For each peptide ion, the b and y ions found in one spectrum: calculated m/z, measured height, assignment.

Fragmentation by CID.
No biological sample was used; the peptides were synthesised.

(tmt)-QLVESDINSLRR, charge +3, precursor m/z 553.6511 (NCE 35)
901.483 = 1.00 b6
699.424 = 0.43 b4
742.917 = 0.43 b11^2
471.313 = 0.34 b2
570.381 = 0.29 b3
358.229 = 0.17 b1
175.119 = 0.14 y1
323.193 = 0.09 y5^2
531.336 = 0.09 y4
645.379 = 0.09 y5
594.820 = 0.06 y10^2
758.463 = 0.06 y6
786.456 = 0.06 b5
266.172 = 0.03 y4^2
444.304 = 0.03 y3
1014.567 = 0.03 b7

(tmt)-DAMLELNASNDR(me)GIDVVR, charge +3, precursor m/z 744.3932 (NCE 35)
929.962 = 1.00 b15^2
373.256 = 0.25 y3
1029.030 = 0.21 b17^2
789.401 = 0.19 b5
414.756 = 0.17 y7^2
979.496 = 0.15 b16^2
721.889 = 0.13 y13^2
943.991 = 0.13 y17^2
547.275 = 0.08 b3
658.388 = 0.08 y6
660.359 = 0.08 b4
1403.667 = 0.07 b11
902.485 = 0.06 b6
345.197 = 0.05 b1
416.234 = 0.05 b2
872.448 = 0.04 b14^2
908.473 = 0.04 y16^2
1016.528 = 0.04 b7
488.283 = 0.03 y4
787.396 = 0.03 b12^2
786.410 = 0.02 y14^2
842.952 = 0.02 y15^2
1087.566 = 0.02 b8
572.807 = 0.01 y10^2
601.367 = 0.01 y5
608.326 = 0.01 y11^2
828.505 = 0.01 y7

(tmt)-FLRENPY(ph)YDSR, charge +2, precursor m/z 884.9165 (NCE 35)
1507.682 = 1.00 b9
262.151 = 0.28 y2
889.509 = 0.27 b5
775.466 = 0.23 b4
994.367 = 0.19 y7
646.424 = 0.09 b3
754.345 = 0.09 b9^2
377.239 = 0.07 b1
783.271 = 0.06 y5
696.831 = 0.05 b8^2
1392.655 = 0.05 b8
797.861 = 0.04 b10^2
490.323 = 0.03 b2
540.241 = 0.03 y4
1123.409 = 0.03 y8
1594.714 = 0.03 b10
445.258 = 0.02 b5^2
615.299 = 0.02 b7^2
986.562 = 0.02 b6
1229.592 = 0.02 b7
1279.510 = 0.02 y9

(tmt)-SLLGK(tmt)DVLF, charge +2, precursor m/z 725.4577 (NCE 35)
536.842 = 1.00 b6^2
642.918 = 0.55 b8^2
586.376 = 0.47 b7^2
907.545 = 0.10 y6
543.370 = 0.07 b3
430.286 = 0.06 b2
479.328 = 0.05 b5^2
1020.629 = 0.05 y7
317.202 = 0.04 b1
1133.713 = 0.04 y8
600.392 = 0.01 b4
850.524 = 0.01 y5

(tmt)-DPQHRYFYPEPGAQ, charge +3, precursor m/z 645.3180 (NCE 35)
781.883 = 1.00 b10^2
894.439 = 0.46 b13^2
668.835 = 0.23 b8^2
372.188 = 0.21 y4
858.920 = 0.09 b12^2
587.304 = 0.08 b7^2
598.283 = 0.06 y6
795.378 = 0.05 y13^2
345.197 = 0.04 b1
717.362 = 0.02 b9^2
761.346 = 0.02 y7
218.114 = 0.01 y2

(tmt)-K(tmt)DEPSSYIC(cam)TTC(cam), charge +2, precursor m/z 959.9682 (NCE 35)
702.455 = 1.00 b2
689.885 = 0.83 b8^2
1378.762 = 0.65 b8
633.343 = 0.55 b7^2
769.900 = 0.49 b9^2
820.424 = 0.46 b10^2
831.498 = 0.35 b3
870.948 = 0.32 b11^2
1265.678 = 0.31 b7
1088.439 = 0.21 y9
541.174 = 0.14 y4
551.811 = 0.13 b6^2
1217.481 = 0.11 y10
587.428 = 0.10 b1
1102.615 = 0.10 b6
1015.582 = 0.09 b5
1538.792 = 0.08 b9
928.550 = 0.06 b4
654.259 = 0.04 y5
817.322 = 0.04 y6
1639.840 = 0.04 b10
280.096 = 0.03 y2
381.144 = 0.03 y3
904.354 = 0.02 y7
1740.888 = 0.02 b11

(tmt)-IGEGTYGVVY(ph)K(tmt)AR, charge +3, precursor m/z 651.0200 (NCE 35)
888.971 = 1.00 b12^2
850.451 = 0.44 b6
551.305 = 0.40 y7^2
804.903 = 0.34 y12^2
907.472 = 0.34 b7
529.318 = 0.29 b3
473.260 = 0.24 y5^2
711.871 = 0.22 y10^2
687.387 = 0.20 b5
1006.541 = 0.20 b8
343.254 = 0.17 b1
846.444 = 0.17 y4
853.452 = 0.16 b11^2
945.512 = 0.16 y5
586.340 = 0.14 b4
603.414 = 0.14 y3
423.725 = 0.11 y4^2
632.836 = 0.11 y8^2
522.794 = 0.09 y6^2
400.276 = 0.07 b2
1101.602 = 0.07 y7
683.360 = 0.06 y9^2
1105.609 = 0.06 b9
302.211 = 0.05 y3^2
776.392 = 0.04 y11^2
246.156 = 0.03 y2
1044.580 = 0.02 y6
1264.665 = 0.02 y8
1348.639 = 0.01 b10